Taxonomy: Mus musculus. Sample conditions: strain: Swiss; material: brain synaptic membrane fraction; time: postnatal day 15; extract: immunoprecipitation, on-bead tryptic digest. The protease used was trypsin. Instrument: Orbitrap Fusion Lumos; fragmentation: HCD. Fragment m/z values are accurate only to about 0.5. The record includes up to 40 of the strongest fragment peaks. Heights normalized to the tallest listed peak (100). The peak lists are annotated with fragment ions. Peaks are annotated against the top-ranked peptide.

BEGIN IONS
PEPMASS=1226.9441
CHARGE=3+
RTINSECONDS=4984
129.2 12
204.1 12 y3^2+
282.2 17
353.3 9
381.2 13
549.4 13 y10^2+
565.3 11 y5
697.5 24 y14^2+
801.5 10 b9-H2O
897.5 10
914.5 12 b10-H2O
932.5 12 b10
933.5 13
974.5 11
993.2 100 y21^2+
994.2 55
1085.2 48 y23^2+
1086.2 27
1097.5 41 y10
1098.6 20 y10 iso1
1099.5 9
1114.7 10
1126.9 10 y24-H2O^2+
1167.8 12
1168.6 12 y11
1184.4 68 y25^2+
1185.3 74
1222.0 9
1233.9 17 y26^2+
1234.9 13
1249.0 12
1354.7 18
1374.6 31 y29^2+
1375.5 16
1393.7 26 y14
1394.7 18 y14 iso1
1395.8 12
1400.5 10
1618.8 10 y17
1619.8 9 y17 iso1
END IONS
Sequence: ENSGSSSIGIPIAVPTPSPPTAGPAPGAAPGSQYGTMTR
Probability correct: 0.90
Alternatives: -
Modified residues: none
Elemental formula: C158H252N44O55S
Monoisotopic mass: 3677.7995 Da
Mass error: +3.0 ppm
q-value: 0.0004
Measured neutral mass: 3677.810 Da
Order not shown by the fragments: E1-I10, P11-A13, P15-T16, P17-S18, P19-A22, G23-A25, P26-A28, P30-Y34, G35-T36, M37-R39